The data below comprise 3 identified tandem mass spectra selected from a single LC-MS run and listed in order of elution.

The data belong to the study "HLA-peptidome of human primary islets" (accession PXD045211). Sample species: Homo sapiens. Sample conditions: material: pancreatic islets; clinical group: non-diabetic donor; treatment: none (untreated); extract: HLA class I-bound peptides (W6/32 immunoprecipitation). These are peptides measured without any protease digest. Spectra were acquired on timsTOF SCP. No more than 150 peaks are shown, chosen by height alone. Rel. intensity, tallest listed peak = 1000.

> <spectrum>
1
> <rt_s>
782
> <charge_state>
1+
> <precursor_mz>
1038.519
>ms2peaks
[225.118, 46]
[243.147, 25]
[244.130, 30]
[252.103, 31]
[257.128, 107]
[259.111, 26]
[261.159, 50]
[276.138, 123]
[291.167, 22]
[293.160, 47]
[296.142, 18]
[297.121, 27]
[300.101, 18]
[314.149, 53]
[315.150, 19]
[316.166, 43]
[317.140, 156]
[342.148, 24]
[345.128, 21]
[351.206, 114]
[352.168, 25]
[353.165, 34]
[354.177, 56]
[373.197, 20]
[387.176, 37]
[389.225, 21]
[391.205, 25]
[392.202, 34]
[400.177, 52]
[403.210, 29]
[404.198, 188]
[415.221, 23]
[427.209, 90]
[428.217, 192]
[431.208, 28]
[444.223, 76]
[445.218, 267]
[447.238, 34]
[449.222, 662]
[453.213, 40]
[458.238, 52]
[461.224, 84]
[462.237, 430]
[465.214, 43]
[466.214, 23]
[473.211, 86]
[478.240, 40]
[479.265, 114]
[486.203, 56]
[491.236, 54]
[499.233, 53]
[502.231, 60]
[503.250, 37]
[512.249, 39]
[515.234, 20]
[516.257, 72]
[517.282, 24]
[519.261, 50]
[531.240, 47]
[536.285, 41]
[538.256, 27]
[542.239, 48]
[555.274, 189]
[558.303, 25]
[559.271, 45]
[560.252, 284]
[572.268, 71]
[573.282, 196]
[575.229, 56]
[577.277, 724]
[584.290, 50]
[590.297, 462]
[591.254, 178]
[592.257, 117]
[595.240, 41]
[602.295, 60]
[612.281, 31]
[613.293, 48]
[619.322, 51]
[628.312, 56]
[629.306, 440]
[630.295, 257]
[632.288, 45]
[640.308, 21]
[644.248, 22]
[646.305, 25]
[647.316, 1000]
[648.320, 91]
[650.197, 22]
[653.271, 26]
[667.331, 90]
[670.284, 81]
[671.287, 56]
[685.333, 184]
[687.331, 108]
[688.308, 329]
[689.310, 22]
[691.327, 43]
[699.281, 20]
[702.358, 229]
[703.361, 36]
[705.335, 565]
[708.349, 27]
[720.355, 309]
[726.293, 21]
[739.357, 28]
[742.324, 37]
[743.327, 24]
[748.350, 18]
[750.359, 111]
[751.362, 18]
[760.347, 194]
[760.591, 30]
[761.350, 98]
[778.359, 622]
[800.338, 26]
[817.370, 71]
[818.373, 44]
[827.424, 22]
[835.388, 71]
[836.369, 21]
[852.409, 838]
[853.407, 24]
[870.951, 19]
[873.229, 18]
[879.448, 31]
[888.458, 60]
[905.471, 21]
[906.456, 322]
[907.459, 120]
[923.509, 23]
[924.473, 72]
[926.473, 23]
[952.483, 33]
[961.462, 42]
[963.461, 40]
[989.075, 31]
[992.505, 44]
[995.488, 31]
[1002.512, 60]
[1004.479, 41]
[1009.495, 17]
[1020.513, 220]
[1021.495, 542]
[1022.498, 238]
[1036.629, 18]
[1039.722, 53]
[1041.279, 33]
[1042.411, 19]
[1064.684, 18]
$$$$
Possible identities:
* SVFQQGMKN | 99%
Fragment assignments: 243.147 y2-H2O, 257.128 QQ internal, 261.159 y2, 276.138 FQ internal, 314.149 QQG internal, 315.150 QQG internal 13C, 392.202 y3, 404.198 FQQ internal, 431.208 y4-H2O, 444.223 b4-H2O, 445.218 b4-NH3, 449.222 y4, 461.224 FQQG internal, 462.237 b4, 560.252 y5-NH3, 573.282 b5-NH3, 577.277 y5, 590.297 b5, 619.322 a6, 629.306 b6-H2O, 630.295 b6-NH3, 647.316 b6, 648.320 b6 13C, 688.308 y6-NH3, 689.310 y6-NH3 13C, 705.335 y6, 750.359 a7, 751.362 a7 13C, 760.347 b7-H2O, 761.350 b7-H2O 13C, 778.359 b7, 835.388 y7-NH3, 852.409 y7, 853.407 y7 13C, 888.458 b8-H2O, 906.456 b8, 907.459 b8 13C, 1020.513 precursor-H2O, 1021.495 precursor-NH3, 1022.498 precursor-NH3 13C

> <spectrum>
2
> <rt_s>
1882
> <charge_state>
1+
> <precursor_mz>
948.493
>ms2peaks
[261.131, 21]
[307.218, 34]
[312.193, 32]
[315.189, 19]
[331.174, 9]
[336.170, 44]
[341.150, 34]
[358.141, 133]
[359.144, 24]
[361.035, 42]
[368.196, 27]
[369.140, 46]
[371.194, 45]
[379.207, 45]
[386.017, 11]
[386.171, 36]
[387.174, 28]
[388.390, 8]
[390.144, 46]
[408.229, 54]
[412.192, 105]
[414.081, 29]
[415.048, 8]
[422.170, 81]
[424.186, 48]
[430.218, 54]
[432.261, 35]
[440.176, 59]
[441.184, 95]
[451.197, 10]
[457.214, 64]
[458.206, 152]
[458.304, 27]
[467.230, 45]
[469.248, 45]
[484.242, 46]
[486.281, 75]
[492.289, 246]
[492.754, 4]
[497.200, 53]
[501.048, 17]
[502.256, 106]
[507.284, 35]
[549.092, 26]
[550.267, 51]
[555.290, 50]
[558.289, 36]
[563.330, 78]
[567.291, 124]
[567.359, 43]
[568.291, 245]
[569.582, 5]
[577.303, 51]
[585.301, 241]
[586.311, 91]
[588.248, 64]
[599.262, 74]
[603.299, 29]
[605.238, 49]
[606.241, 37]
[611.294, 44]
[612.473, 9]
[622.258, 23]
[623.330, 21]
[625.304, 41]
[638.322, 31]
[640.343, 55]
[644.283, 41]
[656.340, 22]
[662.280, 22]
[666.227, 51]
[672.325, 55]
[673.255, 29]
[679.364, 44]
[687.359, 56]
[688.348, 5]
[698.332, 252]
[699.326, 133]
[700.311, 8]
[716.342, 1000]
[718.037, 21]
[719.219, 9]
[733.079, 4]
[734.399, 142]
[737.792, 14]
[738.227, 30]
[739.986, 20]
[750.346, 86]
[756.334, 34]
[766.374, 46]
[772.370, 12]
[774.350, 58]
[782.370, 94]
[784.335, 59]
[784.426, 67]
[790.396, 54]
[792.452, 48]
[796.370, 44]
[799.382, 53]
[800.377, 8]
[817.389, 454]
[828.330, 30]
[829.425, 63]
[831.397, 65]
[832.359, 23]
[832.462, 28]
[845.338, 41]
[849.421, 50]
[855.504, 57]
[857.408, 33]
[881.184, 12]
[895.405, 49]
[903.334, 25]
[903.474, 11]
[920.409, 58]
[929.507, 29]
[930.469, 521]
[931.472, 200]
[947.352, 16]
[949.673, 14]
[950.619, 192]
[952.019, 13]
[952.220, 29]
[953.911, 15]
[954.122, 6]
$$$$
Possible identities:
* VDGNAKMTL | 99%
Fragment assignments: 358.141 DGNA internal, 359.144 DGNA internal 13C, 369.140 b4-NH3, 386.171 b4, 440.176 b5-NH3, 457.214 b5, 492.289 y4, 563.330 y5, 567.291 b6-H2O, 568.291 b6-NH3, 585.301 b6, 586.311 b6 13C, 688.348 a7, 698.332 b7-H2O, 699.326 b7-NH3, 716.342 b7, 734.399 y7, 799.382 b8-H2O, 800.377 b8-H2O 13C, 817.389 b8, 831.397 y8-H2O, 849.421 y8, 930.469 precursor-H2O, 931.472 precursor-H2O 13C

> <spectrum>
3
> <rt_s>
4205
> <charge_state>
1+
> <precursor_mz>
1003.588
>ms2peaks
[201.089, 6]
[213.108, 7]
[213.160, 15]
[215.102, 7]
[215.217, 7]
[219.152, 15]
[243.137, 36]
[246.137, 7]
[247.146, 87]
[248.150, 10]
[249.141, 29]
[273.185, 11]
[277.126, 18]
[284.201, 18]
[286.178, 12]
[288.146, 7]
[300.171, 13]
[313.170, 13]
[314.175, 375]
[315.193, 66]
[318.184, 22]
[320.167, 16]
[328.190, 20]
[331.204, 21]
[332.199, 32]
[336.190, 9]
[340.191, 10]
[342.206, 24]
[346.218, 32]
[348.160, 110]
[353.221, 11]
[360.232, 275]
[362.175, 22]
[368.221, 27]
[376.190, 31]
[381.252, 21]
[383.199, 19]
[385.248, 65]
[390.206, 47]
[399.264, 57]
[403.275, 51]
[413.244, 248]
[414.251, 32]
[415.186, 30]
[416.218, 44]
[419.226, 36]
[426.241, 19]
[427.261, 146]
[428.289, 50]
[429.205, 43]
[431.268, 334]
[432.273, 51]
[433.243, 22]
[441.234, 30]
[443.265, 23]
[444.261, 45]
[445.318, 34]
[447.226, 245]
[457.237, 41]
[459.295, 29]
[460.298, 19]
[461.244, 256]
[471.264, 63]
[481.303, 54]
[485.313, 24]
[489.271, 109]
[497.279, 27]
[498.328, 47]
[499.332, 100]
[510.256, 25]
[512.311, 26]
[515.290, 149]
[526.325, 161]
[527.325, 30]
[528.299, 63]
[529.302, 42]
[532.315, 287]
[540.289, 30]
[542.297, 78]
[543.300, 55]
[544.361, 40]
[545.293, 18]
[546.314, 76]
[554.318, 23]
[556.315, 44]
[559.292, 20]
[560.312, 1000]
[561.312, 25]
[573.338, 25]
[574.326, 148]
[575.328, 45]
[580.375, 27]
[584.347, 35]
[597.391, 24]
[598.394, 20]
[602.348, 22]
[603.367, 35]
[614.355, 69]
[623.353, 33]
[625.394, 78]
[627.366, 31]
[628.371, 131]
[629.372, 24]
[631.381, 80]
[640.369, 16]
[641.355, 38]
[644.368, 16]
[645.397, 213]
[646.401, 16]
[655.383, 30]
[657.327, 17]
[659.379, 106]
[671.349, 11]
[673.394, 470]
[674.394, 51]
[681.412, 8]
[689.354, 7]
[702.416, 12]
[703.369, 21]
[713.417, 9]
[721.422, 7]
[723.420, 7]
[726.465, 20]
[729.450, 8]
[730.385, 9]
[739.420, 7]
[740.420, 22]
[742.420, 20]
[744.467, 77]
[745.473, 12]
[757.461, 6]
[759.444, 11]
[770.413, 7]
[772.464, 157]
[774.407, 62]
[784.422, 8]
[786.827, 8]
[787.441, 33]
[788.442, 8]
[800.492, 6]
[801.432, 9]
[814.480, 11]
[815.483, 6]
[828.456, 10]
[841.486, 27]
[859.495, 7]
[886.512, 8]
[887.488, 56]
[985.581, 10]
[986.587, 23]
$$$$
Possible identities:
* FVIAELVNV | 99%
Fragment assignments: 219.152 a2, 247.146 b2, 248.150 b2 13C, 284.201 VIA internal, 314.175 IAE internal, 331.204 y3, 342.206 ELV internal, 360.232 b3, 403.275 a4, 413.244 VIAE internal, 414.251 VIAE internal 13C, 427.261 y4-NH3, 431.268 b4, 432.273 b4 13C, 532.315 a5, 542.297 b5-H2O, 543.300 b5-H2O 13C, 560.312 b5, 561.312 b5 13C, 573.338 y5, 644.368 y6, 645.397 a6, 646.401 a6 13C, 655.383 b6-H2O, 673.394 b6, 674.394 b6 13C, 740.420 y7-NH3, 744.467 a7, 745.473 a7 13C, 757.461 y7, 772.464 b7, 886.512 b8, 985.581 precursor-H2O